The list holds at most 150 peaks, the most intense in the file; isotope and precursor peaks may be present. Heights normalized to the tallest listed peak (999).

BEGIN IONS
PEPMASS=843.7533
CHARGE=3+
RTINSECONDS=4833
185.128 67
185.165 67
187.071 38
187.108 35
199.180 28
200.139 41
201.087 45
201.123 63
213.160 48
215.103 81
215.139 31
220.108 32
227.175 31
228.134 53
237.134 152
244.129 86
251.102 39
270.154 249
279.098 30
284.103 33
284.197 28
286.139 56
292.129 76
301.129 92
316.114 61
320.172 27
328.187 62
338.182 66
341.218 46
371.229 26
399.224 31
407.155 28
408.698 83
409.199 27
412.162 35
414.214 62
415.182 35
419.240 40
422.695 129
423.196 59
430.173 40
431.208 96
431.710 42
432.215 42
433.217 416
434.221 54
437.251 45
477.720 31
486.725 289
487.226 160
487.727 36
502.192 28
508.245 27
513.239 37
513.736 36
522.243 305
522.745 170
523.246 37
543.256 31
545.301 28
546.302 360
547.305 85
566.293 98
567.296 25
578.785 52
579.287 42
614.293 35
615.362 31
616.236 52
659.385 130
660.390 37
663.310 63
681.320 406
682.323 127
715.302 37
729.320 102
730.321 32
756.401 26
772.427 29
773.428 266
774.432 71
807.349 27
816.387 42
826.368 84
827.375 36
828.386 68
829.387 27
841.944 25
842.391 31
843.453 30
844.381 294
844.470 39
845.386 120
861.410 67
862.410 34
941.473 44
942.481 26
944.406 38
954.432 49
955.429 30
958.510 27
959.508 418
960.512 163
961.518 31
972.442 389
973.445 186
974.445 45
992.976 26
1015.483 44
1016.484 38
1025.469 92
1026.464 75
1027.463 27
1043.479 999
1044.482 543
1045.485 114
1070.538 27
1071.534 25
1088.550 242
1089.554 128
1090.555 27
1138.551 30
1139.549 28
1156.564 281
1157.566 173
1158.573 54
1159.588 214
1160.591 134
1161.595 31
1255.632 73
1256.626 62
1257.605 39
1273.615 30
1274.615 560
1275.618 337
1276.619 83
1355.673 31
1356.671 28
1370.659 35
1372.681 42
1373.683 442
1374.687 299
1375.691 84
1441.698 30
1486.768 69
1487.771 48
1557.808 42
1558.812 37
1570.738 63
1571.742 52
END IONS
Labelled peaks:
- 270.154: y2
- 433.217: y3
- 546.302: y4
- 659.385: y5
- 773.428: y6
- 959.508: y7
- 1088.550: y8
- 1159.588: y9
- 1274.615: y10
- 1373.683: y11
- 1486.768: y12
- 1557.808: y13
- 237.134: b2
- 338.182: b3
- 437.251: b4
- 566.293: b5
- 681.320: b6
- 422.695: b7^2
- 972.442: b8
- 486.725: b8^2
- 1043.479: b9
- 522.243: b9^2
- 1156.564: b10
- 578.785: b10^2
- 1255.632: b11
- 1370.659: b12
- 1441.698: b13
- 1570.738: b14
- 756.401: y6-NH3
- 1070.538: y8-H2O
- 1355.673: y11-H2O
- 320.172: b3-H2O
- 419.240: b4-H2O
- 663.310: b6-H2O
- 826.368: b7-H2O
- 954.432: b8-H2O
- 477.720: b8-H2O^2
- 1025.469: b9-H2O
- 513.239: b9-H2O^2
- 1138.551: b10-H2O
- 1015.483: a9
- 185.128: int. AI
- 185.165: int. IV-CO
- 187.071: int. DA
- 187.108: int. VD-CO
- 199.180: int. IL-CO
- 200.139: int. NI-CO
- 201.087: int. AE
- 201.123: int. TV
- 213.160: int. IV
- 215.103: int. VD
- 227.175: int. IL
- 228.134: int. NI
- 251.102: int. DY-CO
- 279.098: int. DY
- 284.197: int. AIV
- 286.139: int. VDA
- 292.129: int. YQ
- 301.129: int. WN
- 316.114: int. DAE
- 328.187: int. IVD
- 341.218: int. NIL
- 399.224: int. AIVD
- 407.155: int. DYQ
- 412.162: int. EWN-H2O
- 414.214: int. WNI
- 415.182: int. VDAE
- 430.173: int. EWN
- 502.192: int. DAEW
- 543.256: int. EWNI
- 423.196: b7^2 13C
- 434.221: y3 13C
- 487.226: b8^2 13C
- 487.727: b8^2 13C2
- 513.736: b9-H2O^2 13C
- 522.745: b9^2 13C
- 523.246: b9^2 13C2
- 547.305: y4 13C
- 567.296: b5 13C
- 579.287: b10^2 13C
- 660.390: y5 13C
- 682.323: b6 13C
- 774.432: y6 13C
- 827.375: b7-H2O 13C
- 955.429: b8-H2O 13C
- 960.512: y7 13C
- 961.518: y7 13C2
- 973.445: b8 13C
- 974.445: b8 13C2
- 1016.484: a9 13C
- 1044.482: b9 13C
- 1045.485: b9 13C2
- 1071.534: y8-H2O 13C
- 1089.554: y8 13C
- 1090.555: y8 13C2
- 1139.549: b10-H2O 13C
- 1157.566: b10 13C
- 1158.573: b10 13C2
- 1160.591: y9 13C
- 1161.595: y9 13C2
- 1256.626: b11 13C
- 1275.618: y10 13C
- 1276.619: y10 13C2
- 1356.671: y11-H2O 13C
- 1374.687: y11 13C
- 1375.691: y11 13C2
- 1487.771: y12 13C
- 1558.812: y13 13C
- 1571.742: b14 13C
Candidate sequences:
#1 VHTVEDYQAIVDAEWNILYDK(+8): 0.99
Modified residues: a heavy SILAC label on K21 | Elemental formula: C109[13C]6H169N25[15N]2O37 | Explained intensity: 86% | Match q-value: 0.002 | Residues whose order the peaks leave open: V1-H2, D20-K21

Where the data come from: Digested with trypsin. Note that the data were acquired on Q Exactive HF with HCD fragmentation.